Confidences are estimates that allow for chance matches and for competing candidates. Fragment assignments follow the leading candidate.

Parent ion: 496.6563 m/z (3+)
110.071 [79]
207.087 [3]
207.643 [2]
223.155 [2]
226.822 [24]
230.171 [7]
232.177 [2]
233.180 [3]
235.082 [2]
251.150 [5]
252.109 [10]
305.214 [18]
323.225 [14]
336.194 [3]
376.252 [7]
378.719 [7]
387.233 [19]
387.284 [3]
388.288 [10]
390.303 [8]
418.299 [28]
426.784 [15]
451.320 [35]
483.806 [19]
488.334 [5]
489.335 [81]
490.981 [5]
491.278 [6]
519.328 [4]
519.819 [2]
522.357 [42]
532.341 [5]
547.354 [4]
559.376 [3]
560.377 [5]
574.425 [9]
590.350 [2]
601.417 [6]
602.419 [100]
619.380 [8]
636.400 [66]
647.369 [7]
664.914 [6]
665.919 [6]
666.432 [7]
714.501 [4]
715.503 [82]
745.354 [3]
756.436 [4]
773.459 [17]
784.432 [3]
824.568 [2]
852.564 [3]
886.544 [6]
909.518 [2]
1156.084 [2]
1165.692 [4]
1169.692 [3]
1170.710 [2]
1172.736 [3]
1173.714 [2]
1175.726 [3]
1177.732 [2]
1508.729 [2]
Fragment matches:
mz,ion
451.320,y1
522.357,y2
636.400,y3
773.459,y4
387.233,y4^2
886.544,y5
418.299,b1
489.335,b2
602.419,b3
715.503,b4
852.564,b5
426.784,b5^2
483.806,b6^2
519.328,b7^2
619.380,y3-NH3
756.436,y4-NH3
378.719,y4-NH3^2
390.303,a1
574.425,a3
824.568,a5
490.981,parent-NH3^3
223.155,internal LH-CO
251.150,internal LH
252.109,internal HN
110.071,immonium H
305.214,tag ion
Match: [TMTpro]-IAILHNAK[TMTpro], high, 99%
Modified residues: a TMTpro tag on the N-terminus and a TMTpro tag on K8
Chemical formula: C56[13C]14H120N14[15N]4O16
Bonds covered: 7 of 7
Source protein: histidine kinase (Bd2576, Q6MK37)
Protein's organism: Bdellovibrio bacteriovorus

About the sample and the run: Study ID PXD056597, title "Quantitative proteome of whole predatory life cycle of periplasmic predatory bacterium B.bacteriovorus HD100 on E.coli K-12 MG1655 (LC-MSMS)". Sample: Bdellovibrio bacteriovorus HD100. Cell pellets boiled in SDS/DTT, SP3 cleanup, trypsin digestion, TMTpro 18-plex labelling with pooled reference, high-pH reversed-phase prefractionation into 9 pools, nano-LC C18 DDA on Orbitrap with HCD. Digestion enzyme: trypsin. The measurements were made on Orbitrap Fusion Lumos.